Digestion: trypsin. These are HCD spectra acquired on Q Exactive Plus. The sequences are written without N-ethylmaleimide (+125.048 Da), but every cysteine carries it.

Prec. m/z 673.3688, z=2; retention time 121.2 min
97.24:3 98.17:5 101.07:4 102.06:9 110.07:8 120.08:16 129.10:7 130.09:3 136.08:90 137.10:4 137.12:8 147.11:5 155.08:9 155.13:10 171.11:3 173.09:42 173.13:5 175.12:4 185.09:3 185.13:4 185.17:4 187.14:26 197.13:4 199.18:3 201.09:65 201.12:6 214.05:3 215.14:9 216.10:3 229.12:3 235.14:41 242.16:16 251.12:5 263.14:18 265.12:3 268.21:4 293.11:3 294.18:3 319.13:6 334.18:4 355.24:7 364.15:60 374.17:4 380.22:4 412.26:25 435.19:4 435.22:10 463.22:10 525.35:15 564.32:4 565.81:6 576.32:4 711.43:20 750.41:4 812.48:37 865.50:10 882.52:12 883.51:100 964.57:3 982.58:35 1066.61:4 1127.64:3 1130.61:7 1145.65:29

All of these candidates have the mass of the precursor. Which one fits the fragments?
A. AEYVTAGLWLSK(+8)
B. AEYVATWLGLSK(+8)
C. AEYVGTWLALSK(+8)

Chosen: B (AEYVATWLGLSK(+8)). b and y ions that find a matching peak: 10 for A, 13 for B and 9 for C.

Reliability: 99%
Assigned peaks:
155.13 → y1
242.16 → y2
355.24 → y3
412.26 → y4
525.35 → y5
711.43 → y6
812.48 → y7
883.51 → y8
982.58 → y9
1145.65 → y10
201.09 → b2
364.15 → b3
463.22 → b4
137.12 → y1-H2O
865.50 → y8-H2O
964.57 → y9-H2O
1127.64 → y10-H2O
564.32 → y10-H2O^2+
173.09 → a2
435.22 → a4
171.11 → internal-VA
173.13 → internal-LS-CO
201.12 → internal-LS
235.14 → internal-YV-CO
263.14 → internal-YV
265.12 → internal-EY-CO
293.11 → internal-EY
334.18 → internal-YVA
102.06 → Imm-E
136.08 → Imm-Y